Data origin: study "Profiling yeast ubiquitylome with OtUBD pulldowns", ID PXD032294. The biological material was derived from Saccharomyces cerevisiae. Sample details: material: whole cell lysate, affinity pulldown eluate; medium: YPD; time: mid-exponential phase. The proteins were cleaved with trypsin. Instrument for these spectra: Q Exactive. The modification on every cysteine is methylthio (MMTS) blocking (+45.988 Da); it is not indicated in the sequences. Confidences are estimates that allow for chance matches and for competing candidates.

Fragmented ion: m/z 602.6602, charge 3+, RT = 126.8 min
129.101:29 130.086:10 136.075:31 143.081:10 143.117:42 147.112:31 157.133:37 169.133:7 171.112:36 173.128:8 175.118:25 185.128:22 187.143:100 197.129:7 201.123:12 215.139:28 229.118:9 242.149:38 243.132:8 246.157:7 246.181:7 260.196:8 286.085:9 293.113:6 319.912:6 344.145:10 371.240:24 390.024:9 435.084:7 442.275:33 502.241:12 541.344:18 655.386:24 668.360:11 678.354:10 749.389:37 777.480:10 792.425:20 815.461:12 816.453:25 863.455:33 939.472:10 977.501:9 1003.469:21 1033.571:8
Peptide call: AAQSLDSDQIKEFLLK
Reliability: high, 90%
Mods: none
Formula: C80H132N20O27
Precursor error: +0.9 ppm
Cleavages seen: 6 of 15
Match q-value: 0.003
Organism: Saccharomyces cerevisiae
Precursor neutral mass: 1804.959 Da
Labelled peaks: 129.101 is y1-H2O+, 130.086 is y1-NH3+, 143.081 is b2+, 147.112 is y1+, 187.143 is y3++, 260.196 is y2+, 668.360 is y11++, 777.480 is y6+